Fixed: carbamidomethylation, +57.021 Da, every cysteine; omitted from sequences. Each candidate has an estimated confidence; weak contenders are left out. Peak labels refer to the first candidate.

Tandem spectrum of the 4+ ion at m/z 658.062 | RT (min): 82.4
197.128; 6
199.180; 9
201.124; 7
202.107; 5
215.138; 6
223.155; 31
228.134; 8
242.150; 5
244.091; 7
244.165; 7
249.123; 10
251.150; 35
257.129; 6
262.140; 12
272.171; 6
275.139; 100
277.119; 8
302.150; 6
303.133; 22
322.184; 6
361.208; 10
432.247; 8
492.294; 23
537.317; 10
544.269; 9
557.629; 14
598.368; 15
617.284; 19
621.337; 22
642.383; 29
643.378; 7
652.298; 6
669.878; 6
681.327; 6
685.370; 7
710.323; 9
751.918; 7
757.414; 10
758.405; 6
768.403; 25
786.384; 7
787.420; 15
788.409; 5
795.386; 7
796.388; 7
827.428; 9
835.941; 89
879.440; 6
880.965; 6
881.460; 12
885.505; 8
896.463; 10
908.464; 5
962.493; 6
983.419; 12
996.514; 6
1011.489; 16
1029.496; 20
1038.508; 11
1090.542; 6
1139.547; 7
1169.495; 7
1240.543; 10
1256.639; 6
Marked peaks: 251.150 (b2); 223.155 (a2); 768.403 (y6); 492.294 (y4); 621.337 (y5); 617.284 (b11 2+); 1011.489 (y8); 896.463 (y7); 710.323 (b12 2+); 1139.547 (y9); 322.184 (y2); 879.440 (y7-NH3)
Assignment: HIPSSMEHSVQWAQDQFEGLFR (90%)
Formula: C117H169N33O35S
Calculated monoisotopic mass: 2628.2180 Da
Explained intensity: 25%
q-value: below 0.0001
Residues the ladder does not order: H1-I2, P3-Q11, G19-L20, F21-R22

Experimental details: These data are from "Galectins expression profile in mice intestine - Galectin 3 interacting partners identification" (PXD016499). Taxonomy: Mus musculus. For digestion, trypsin was used. Peptides were fragmented with HCD.